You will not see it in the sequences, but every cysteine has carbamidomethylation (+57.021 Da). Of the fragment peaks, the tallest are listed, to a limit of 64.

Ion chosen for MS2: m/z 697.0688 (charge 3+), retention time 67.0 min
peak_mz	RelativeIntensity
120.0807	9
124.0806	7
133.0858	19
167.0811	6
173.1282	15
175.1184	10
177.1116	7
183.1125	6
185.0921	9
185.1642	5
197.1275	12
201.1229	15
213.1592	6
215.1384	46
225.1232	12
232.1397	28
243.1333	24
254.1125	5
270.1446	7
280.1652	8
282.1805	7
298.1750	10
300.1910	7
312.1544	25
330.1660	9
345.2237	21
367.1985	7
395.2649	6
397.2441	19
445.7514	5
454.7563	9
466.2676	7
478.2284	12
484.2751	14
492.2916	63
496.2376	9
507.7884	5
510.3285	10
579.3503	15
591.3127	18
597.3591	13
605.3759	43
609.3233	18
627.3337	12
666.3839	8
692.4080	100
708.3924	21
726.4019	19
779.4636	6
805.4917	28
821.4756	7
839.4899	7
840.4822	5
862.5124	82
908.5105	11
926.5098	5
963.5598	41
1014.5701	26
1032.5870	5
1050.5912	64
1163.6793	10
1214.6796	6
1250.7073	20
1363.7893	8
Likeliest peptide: ELSPSIVISLSTGLSLFLGR
Assignment confidence: 0.99
Other candidates: none
Mods: none
Formula: C95H161N23O29
Share of listed intensity explained: 82%
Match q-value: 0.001
Termini: one end was not made by the enzyme
Stretches of unproven order: E1-L2, P4-I6
Labelled peaks:
120.0807,immonium F
167.0811,int. SP-H2O
173.1282,int. LS-CO
175.1184,y1
183.1125,int. LS-H2O
185.0921,int. SP
185.1642,int. IV-CO
201.1229,int. LS
213.1592,int. IV
215.1384,a2
225.1232,b2-H2O
232.1397,y2
243.1333,b2
280.1652,int. LSP-H2O
282.1805,int. SIV-H2O
298.1750,int. LSP
300.1910,int. SIV
312.1544,b3-H2O
330.1660,b3
345.2237,y3
397.2441,int. PSIV
492.2916,y4
496.2376,b5-H2O
510.3285,int. PSIVI
597.3591,int. PSIVIS
605.3759,y5
609.3233,b6-H2O
627.3337,b6
692.4080,y6
708.3924,b7-H2O
726.4019,b7
779.4636,y15-H2O++
805.4917,y7
821.4756,b8-H2O
839.4899,b8
862.5124,y8
908.5105,b9-H2O
926.5098,b9
963.5598,y9
1032.5870,y10-H2O
1050.5912,y10
1163.6793,y11
1250.7073,y12
1363.7893,y13

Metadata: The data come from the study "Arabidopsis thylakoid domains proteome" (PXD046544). The specimen is from Arabidopsis thaliana. Experimental condition: strain: Col-0; genotype: wild type; material: thylakoid grana fraction. The peptides result from digestion with trypsin. Acquisition: HCD on Q Exactive.